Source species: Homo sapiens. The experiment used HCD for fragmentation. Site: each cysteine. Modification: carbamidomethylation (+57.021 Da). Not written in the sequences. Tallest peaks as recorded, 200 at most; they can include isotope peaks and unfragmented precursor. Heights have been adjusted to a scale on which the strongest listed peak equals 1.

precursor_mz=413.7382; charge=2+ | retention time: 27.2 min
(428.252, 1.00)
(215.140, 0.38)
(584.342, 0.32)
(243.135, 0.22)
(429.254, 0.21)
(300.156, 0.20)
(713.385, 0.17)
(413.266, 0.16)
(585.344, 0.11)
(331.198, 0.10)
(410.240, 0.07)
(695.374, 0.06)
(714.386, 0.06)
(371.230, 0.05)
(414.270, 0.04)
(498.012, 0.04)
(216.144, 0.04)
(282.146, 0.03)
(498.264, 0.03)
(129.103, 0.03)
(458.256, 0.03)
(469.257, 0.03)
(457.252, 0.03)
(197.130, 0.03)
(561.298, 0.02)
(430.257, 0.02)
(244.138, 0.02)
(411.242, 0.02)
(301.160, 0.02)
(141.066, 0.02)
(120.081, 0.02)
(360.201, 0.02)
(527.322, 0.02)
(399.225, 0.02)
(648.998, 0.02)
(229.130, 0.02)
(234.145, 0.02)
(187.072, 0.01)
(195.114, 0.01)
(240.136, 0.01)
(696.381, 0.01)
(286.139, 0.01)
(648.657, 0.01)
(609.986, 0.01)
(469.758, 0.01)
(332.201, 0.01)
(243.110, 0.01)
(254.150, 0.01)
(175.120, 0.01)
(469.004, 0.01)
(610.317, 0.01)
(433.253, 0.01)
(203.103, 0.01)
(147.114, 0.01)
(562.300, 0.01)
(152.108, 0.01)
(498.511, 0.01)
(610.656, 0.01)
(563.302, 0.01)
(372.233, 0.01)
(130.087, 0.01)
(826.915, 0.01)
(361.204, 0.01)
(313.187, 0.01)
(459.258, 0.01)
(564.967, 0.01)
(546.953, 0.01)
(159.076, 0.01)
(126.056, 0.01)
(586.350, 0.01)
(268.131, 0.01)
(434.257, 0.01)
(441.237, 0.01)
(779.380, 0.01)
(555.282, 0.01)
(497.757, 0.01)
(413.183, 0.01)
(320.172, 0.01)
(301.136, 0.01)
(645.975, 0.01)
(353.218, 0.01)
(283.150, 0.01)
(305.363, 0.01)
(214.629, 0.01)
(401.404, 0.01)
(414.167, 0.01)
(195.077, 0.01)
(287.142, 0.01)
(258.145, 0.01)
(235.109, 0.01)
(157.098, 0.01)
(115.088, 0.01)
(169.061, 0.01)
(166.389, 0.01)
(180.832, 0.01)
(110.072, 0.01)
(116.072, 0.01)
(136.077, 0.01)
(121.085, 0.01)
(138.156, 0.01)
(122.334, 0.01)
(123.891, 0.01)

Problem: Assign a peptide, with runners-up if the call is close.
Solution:
1) LEGVPPSK	99%

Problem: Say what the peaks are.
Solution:
147.114,y(1)
234.145,y(2)
331.198,y(3)
428.252,y(4)
214.629,y(4)++
527.322,y(5)
584.342,y(6)
713.385,y(7)
243.135,b(2)
300.156,b(3)
399.225,b(4)
129.103,y(1)-H2O
130.087,y(1)-NH3
313.187,y(3)-H2O
410.240,y(4)-H2O
695.374,y(7)-H2O
282.146,b(3)-H2O
215.140,a(2)
371.230,a(4)
157.098,int. GV
159.076,int. EG-CO
169.061,int. EG-H2O
187.072,int. EG
195.114,int. PP
197.130,int. VP
254.150,int. GVP
268.131,int. EGV-H2O
286.139,int. EGV
216.144,a(2) isotope
244.138,b(2) isotope
283.150,b(3)-H2O isotope
287.142,int. EGV isotope
301.160,b(3) isotope
332.201,y(3) isotope
372.233,a(4) isotope
411.242,y(4)-H2O isotope
429.254,y(4) isotope
430.257,y(4) 2nd isotope
585.344,y(6) isotope
586.350,y(6) 2nd isotope
696.381,y(7)-H2O isotope
714.386,y(7) isotope

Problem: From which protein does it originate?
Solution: B-cell CLL/lymphoma 7 protein family member A (BCL7A, Q4VC05), residues 189 to 196.

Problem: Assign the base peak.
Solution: Identity of m/z 428.252: y(4) - the last 4 residues (PPSK), charge 1+.